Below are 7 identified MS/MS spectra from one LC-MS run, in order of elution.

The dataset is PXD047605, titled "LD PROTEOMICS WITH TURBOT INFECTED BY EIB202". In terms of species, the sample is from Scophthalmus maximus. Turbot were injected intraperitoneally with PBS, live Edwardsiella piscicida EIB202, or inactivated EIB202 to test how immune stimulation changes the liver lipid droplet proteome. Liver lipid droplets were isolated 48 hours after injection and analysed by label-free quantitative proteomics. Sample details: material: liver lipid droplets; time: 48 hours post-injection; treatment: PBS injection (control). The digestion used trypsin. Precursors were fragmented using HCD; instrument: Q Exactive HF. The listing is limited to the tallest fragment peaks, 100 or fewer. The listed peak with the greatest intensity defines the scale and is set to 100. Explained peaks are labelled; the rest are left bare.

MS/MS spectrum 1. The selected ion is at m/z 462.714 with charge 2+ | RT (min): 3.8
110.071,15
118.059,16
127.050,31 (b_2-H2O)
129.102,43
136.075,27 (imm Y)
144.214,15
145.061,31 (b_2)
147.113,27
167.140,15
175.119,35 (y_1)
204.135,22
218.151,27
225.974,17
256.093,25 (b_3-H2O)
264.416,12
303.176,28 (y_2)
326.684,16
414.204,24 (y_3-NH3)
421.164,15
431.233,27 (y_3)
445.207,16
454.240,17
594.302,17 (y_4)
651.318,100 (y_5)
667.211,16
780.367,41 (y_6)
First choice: GSEGYQQR
Posterior probability: 0.99
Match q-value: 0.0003; Observed mass: 923.413 Da

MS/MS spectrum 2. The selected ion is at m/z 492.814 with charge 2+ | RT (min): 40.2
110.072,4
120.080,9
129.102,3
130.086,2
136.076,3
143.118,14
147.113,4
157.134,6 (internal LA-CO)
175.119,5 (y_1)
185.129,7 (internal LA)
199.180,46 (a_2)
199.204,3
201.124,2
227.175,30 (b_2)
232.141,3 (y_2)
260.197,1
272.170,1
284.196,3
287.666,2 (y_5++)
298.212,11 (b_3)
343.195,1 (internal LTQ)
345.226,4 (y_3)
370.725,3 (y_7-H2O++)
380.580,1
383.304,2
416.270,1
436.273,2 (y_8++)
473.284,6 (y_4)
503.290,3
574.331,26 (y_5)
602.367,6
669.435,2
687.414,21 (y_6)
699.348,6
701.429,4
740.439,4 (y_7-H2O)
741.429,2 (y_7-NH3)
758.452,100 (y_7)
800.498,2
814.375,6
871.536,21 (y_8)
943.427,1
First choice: ILALTQIGR
Posterior probability: 0.99
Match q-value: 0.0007; Observed mass: 983.613 Da

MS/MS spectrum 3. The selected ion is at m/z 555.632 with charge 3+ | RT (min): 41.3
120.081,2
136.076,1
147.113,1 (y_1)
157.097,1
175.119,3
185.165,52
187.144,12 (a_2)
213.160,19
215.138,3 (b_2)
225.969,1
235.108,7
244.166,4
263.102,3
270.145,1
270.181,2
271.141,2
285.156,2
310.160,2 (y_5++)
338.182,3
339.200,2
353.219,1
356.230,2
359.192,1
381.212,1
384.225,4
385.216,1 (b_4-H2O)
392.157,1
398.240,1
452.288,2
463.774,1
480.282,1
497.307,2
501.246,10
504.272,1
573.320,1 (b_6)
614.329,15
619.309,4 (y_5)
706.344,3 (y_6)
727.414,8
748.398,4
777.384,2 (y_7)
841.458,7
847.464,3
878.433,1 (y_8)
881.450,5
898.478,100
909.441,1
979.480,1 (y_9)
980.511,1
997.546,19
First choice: TITSVALTTASPIM[+15.9949]DK
Posterior probability: 0.90
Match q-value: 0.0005; Observed mass: 1663.874 Da
Likely co-fragmented peptide: IVGNLLYYR/2 at m/z 555.82, with 175.119: y_1, 213.160: b_2, 270.181: b_3, 338.182: y_2, 384.225: b_4, 497.307: b_5, 501.246: y_3, 614.329: y_4, 727.414: y_5, 841.458: y_6, 898.478: y_7, 997.546: y_8

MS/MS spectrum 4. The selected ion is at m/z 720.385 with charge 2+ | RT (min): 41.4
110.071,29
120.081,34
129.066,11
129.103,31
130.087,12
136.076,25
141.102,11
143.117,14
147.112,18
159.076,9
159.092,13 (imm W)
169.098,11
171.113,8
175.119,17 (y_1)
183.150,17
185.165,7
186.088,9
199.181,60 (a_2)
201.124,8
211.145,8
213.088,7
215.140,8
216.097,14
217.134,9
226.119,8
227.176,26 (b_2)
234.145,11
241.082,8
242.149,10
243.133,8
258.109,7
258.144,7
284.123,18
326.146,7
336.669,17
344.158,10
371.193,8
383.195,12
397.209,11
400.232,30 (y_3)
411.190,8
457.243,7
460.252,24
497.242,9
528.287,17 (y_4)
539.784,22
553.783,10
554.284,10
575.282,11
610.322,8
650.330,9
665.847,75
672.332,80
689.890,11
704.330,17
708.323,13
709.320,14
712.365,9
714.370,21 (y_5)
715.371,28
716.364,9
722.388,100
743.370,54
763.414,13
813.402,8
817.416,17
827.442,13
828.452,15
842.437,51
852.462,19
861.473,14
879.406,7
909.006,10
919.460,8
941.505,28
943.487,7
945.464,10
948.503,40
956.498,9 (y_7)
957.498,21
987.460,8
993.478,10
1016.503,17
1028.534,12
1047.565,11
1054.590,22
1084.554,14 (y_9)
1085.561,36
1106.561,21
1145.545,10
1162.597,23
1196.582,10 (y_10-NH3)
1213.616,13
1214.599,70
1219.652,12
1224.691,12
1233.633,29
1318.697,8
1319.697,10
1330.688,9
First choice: IIEGAELWQPQR
Posterior probability: 0.90
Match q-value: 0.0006; Observed mass: 1438.755 Da

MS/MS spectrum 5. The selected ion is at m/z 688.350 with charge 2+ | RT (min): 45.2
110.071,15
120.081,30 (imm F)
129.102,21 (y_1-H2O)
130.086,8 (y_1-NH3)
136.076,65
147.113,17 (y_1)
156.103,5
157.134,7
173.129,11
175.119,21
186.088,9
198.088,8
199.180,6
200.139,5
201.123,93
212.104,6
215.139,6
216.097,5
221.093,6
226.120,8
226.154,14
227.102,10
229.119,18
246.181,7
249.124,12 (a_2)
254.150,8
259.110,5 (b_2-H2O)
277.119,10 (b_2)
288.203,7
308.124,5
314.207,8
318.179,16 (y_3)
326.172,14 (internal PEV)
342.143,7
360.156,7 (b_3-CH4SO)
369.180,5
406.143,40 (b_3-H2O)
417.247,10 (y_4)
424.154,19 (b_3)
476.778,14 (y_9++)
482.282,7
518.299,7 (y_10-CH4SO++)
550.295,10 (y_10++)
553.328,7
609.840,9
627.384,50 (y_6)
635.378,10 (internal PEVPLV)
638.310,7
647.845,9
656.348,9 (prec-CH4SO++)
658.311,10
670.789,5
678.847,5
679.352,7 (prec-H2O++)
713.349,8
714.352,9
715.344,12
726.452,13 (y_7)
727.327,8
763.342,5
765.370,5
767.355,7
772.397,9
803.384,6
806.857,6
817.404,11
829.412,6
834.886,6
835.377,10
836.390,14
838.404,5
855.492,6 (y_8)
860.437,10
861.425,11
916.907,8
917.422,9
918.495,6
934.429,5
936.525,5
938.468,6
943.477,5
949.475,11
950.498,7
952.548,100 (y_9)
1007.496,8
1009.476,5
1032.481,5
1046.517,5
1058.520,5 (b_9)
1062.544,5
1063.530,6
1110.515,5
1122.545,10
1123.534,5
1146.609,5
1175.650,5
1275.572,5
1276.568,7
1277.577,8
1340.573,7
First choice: EFM[+15.9949]PEVPLVGNK
Posterior probability: 0.99
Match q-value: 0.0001; Observed mass: 1374.685 Da

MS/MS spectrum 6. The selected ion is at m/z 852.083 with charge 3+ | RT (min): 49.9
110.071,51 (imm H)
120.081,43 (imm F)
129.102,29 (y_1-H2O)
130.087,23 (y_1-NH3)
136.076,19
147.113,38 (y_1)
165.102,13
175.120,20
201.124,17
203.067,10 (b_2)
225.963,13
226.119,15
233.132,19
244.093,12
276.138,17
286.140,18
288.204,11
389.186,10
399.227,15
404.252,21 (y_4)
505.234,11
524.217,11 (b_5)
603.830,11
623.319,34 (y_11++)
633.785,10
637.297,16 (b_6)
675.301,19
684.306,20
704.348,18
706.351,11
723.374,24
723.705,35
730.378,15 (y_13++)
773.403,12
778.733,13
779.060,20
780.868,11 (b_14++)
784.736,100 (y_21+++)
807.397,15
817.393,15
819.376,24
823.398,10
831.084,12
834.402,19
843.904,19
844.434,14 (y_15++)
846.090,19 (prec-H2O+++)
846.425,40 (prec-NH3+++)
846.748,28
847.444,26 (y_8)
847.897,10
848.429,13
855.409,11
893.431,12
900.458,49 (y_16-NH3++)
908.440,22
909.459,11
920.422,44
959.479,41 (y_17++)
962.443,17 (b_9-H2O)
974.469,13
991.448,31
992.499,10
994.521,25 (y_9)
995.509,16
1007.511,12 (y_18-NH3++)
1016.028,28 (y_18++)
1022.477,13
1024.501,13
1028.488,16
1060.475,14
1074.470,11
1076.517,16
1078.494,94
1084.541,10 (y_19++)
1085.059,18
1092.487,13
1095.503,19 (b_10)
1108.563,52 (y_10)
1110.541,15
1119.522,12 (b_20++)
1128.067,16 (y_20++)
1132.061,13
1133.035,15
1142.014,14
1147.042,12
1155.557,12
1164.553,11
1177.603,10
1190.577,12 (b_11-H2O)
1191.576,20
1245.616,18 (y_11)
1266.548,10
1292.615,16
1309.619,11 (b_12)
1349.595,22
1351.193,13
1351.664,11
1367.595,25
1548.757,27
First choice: SDPSHLTELDLTHNFSLQDSAVK
Posterior probability: 0.99
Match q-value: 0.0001; Observed mass: 2553.227 Da

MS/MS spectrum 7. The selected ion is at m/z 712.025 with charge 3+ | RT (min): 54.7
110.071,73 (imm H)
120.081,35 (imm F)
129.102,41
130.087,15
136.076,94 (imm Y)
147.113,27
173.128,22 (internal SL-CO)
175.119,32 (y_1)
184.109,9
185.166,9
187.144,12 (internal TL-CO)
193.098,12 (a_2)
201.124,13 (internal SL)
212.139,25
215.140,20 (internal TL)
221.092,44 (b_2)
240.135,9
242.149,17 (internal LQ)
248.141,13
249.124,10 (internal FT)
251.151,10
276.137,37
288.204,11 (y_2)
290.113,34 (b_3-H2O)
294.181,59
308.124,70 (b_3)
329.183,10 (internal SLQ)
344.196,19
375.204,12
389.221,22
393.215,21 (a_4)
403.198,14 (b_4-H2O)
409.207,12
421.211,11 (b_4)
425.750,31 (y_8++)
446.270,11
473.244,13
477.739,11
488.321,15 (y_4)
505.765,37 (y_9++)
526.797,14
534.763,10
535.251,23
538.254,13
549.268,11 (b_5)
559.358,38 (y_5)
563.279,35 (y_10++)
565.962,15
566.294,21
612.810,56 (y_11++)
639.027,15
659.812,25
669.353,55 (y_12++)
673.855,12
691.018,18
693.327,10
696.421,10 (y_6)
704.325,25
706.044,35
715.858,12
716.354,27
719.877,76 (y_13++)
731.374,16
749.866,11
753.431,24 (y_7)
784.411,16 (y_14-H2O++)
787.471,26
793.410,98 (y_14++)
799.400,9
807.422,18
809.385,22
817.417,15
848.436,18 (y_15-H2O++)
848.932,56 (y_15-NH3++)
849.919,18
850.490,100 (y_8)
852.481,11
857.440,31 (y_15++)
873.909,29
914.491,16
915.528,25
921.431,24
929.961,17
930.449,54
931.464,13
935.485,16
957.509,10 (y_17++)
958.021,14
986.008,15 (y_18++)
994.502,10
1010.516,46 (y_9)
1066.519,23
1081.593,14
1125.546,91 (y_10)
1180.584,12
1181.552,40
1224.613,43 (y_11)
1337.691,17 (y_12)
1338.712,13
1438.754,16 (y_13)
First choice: YGSLQFTLVDC[+57.0215]PGHASLIR
Posterior probability: 0.90
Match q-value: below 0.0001; Observed mass: 2133.053 Da
Likely co-fragmented peptide: M[+15.9949]KLEADLHNMQGLVEDFK/3 at m/z 712.01, with 147.113: y_1, 276.137: b_2, 294.181: y_2, 389.221: b_3, 409.207: y_3, 538.254: y_4, 704.325: b_6, 807.422: y_7, 817.417: b_7, 935.485: y_8, 1066.519: y_9